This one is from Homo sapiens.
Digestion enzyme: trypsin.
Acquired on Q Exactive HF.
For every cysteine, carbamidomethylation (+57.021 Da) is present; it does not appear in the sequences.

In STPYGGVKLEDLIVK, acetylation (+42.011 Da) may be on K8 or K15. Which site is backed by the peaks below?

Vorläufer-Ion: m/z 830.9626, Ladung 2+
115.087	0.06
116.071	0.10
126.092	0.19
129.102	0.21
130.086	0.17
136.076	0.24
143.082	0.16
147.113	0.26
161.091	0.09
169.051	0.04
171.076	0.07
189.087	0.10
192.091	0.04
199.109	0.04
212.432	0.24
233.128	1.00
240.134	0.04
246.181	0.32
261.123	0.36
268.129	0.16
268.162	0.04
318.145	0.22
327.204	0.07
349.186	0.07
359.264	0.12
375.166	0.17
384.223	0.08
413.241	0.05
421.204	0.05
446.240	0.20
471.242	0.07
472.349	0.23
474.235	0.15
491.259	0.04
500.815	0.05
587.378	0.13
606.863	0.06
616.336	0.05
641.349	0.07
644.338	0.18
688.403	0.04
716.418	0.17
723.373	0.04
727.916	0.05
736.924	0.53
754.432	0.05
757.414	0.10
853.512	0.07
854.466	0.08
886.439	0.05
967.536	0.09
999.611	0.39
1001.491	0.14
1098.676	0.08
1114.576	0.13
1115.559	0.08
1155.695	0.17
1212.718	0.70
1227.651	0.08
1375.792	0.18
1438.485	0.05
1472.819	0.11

The site of modification is K8; the peptide is STPYGGVK[Acetyl]LEDLIVK. The assignment to K8 agrees with y1+ at 147.113, y2+ at 246.181 and y4+ at 472.349, while the assignment to K15 does not.

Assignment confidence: 0.99
Peak assignments: 126.092 imm. K(ac)-NH3 | 129.102 y1-H2O+ | 130.086 y1-NH3+ | 136.076 imm. Y | 147.113 y1+ | 161.091 a2+ | 171.076 b2-H2O+ | 189.087 b2+ | 199.109 TP internal | 233.128 PY-CO internal | 246.181 y2+ | 261.123 PY internal | 268.129 b3-H2O+ | 318.145 PYG internal | 327.204 GVK[Acetyl] internal | 359.264 y3+ | 375.166 PYGG internal | 384.223 GGVK[Acetyl] internal | 413.241 K[Acetyl]LE internal | 471.242 LEDL internal | 472.349 y4+ | 474.235 PYGGV internal | 587.378 y5+ | 606.863 y11++ | 644.338 PYGGVK[Acetyl] internal | 688.403 y12++ | 716.418 y6+ | 727.916 y13-H2O++ | 736.924 y13++ | 999.611 y8+ | 1098.676 y9+ | 1155.695 y10+ | 1212.718 y11+ | 1375.792 y12+ | 1472.819 y13+